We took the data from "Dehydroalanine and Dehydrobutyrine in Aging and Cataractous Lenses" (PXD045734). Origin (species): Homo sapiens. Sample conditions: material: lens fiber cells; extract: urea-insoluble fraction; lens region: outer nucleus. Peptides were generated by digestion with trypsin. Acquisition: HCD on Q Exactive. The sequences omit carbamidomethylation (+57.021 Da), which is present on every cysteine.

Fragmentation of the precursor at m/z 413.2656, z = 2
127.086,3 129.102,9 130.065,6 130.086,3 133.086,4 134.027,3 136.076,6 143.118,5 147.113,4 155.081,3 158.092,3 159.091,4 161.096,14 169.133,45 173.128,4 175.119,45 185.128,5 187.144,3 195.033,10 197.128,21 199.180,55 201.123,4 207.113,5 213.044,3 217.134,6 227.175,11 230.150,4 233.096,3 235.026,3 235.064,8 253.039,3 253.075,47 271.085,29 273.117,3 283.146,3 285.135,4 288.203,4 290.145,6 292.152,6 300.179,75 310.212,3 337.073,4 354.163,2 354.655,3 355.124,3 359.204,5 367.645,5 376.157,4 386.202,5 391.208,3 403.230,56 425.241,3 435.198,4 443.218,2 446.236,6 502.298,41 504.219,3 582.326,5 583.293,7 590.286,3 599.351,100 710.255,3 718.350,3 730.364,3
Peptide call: LLPVLDR
How sure: 50%
Could also be: LIPVLDR - 50%
These differ only by I and L, which have the same mass.
Measured neutral mass: 824.517 Da
Matched peaks (first sequence):
175.119: y1+ +R
290.145: y2+ +D
403.230: y3+ +L
502.298: y4+ +V
599.351: y5+ +P
300.179: y5++
227.175: b2+ +LL
158.092: y1-NH3+
273.117: y2-NH3+
386.202: y3-NH3+
582.326: y5-NH3+
199.180: a2+
169.133: int. PV-CO
197.128: int. PV
310.212: int. LPV
425.241: int. PVLD